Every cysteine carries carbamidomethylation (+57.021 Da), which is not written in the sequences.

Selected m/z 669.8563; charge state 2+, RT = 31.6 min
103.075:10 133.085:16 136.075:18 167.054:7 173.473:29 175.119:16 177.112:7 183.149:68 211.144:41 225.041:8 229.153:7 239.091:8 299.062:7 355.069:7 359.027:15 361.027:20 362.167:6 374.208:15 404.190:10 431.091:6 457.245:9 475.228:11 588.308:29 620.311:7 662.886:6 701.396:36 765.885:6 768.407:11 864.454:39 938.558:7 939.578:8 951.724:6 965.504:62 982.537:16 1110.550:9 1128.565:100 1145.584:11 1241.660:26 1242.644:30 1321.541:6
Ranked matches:
- PLYTYLIAGGDR | 99%
PTMs: none; Theoretical neutral mass: 1337.6980 Da; Precursor mass error: +0.1 ppm; Protein match: Glucokinase regulatory protein (Gckr, Q91X44); Protein's organism: Mus musculus; Order taken from the database: G9-D11
Assigned peaks: 136.075 Y immonium, 175.119 y1, 183.149 a2, 211.144 b2, 374.208 b3, 404.190 y4, 457.245 b4-18, 475.228 y5, 588.308 y6, 620.311 b5-18, 701.396 y7, 864.454 y8, 965.504 y9, 1110.550 y10-18, 1128.565 y10, 1241.660 y11

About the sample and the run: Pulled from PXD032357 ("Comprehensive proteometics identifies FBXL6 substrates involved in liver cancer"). The material is from Mus musculus. The sample: material: liver tissue; health: normal tissue. Proteins were subjected to digestion with trypsin. Instrument = Orbitrap Fusion; fragmentation = HCD.